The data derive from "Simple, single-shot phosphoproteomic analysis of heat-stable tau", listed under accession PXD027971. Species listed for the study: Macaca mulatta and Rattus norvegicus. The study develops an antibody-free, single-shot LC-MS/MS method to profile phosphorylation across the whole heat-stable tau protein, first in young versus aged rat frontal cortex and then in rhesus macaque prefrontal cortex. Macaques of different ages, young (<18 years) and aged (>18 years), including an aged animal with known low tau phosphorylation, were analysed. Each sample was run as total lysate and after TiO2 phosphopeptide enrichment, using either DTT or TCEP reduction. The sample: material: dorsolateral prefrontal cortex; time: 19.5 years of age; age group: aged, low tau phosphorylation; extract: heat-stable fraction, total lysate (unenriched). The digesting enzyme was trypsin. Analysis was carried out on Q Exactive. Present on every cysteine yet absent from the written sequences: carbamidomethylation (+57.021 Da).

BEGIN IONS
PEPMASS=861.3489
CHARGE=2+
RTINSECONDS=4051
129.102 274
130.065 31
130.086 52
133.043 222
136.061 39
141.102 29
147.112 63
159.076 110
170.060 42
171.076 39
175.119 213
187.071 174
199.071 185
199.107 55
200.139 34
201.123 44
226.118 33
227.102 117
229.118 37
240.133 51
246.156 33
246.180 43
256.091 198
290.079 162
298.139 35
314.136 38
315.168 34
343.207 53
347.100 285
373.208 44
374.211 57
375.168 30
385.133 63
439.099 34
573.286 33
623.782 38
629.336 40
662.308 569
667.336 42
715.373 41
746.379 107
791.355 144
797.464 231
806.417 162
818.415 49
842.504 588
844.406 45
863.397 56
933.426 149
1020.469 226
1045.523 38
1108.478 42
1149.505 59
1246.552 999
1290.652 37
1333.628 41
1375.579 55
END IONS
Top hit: DACEPESAAEPCMVR
Chance of being right: 99%
Mods: only the fixed ones; Molecular formula: C67H108N20O27S3; Monoisotopic mass: 1720.6855 Da; Matched intensity: 54%; Stretches of unproven order: D1-A2, P11-V14
Marked peaks: 175.119 = y1 +R, 662.308 = y5, 791.355 = y6 +E, 933.426 = y8 +AA, 1020.469 = y9 +S, 1149.505 = y10 +E, 1246.552 = y11 +P, 623.782 = y11²⁺, 1375.579 = y12 +E, 187.071 = b2 +DA, 347.100 = b3 +C, 159.076 = a2, 199.107 = int. EP-CO, 227.102 = int. EP, 290.079 = int. CE, 298.139 = int. AEP, 314.136 = int. PES, 133.043 = imm. C(cam)